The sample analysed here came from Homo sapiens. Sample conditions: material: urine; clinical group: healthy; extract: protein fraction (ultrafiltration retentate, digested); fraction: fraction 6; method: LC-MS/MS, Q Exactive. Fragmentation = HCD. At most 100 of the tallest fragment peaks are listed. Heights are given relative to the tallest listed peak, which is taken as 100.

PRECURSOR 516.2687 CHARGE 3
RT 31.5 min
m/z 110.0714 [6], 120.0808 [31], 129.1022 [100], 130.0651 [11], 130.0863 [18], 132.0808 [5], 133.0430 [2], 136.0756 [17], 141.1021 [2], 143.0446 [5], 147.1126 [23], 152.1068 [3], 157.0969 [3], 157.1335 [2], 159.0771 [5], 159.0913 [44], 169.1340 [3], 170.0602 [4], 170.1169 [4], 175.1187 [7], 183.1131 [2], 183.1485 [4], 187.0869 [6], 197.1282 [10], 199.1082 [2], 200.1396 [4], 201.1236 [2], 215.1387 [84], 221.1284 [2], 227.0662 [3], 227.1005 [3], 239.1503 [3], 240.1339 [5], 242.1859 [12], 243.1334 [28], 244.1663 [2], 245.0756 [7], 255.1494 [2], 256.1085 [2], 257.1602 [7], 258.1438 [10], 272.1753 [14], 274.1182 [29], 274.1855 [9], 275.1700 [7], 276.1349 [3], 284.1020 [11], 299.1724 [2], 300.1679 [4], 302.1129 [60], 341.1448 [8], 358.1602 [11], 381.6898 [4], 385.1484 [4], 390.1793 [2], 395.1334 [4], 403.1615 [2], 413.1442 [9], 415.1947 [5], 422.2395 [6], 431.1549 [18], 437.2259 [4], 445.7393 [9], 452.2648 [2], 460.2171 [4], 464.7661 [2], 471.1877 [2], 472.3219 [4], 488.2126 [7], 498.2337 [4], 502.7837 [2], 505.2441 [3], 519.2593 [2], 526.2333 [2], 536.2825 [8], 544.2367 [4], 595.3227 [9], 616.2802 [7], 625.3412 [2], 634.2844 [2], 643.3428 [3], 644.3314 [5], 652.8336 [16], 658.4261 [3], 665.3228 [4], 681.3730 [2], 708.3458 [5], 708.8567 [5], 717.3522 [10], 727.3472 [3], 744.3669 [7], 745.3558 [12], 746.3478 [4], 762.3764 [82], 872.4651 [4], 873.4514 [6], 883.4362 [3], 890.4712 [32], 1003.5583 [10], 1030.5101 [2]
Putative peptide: LEDWIKPENFQK (0.99)
Modifications: none | Chemical formula: C72H107N17O21 | Monoisotopic mass: 1545.7827 Da | Precursor error: +1.0 ppm | Intensity explained: 78% | Protein: Glutamyl aminopeptidase (ENPEP, Q07075) | Species: Homo sapiens | Observed mass: 1545.784 Da
Peak assignments: 120.0808 [Imm-F]; 129.1022 [y1-H2O]; 130.0863 [y1-NH3]; 147.1126 [y1]; 159.0913 [Imm-W]; 199.1082 [internal PE-CO]; 215.1387 [a2]; 227.0662 [internal ED-H2O]; 227.1005 [internal PE]; 242.1859 [internal IK]; 243.1334 [b2]; 245.0756 [internal ED]; 257.1602 [y2-H2O]; 258.1438 [y2-NH3]; 272.1753 [internal WI-CO]; 274.1182 [internal DW-CO]; 275.1700 [y2]; 276.1349 [internal FQ]; 300.1679 [internal WI]; 302.1129 [internal DW]; 341.1448 [internal PEN]; 358.1602 [b3]; 381.6898 [y6++]; 390.1793 [internal NFQ]; 413.1442 [internal EDW-H2O]; 415.1947 [internal DWI]; 422.2395 [y3]; 431.1549 [internal EDW]; 437.2259 [y7-NH3++]; 445.7393 [y7++]; 488.2126 [internal PENF]; 519.2593 [y4-NH3]; 526.2333 [b4-H2O]; 536.2825 [y4]; 544.2367 [b4]; 595.3227 [y9++]; 652.8336 [y10++]; 665.3228 [y5]; 708.3458 [y11-H2O++]; 717.3522 [y11++]; 744.3669 [y6-H2O]; 745.3558 [y6-NH3]; 762.3764 [y6]; 872.4651 [y7-H2O]; 873.4514 [y7-NH3]; 890.4712 [y7]; 1003.5583 [y8]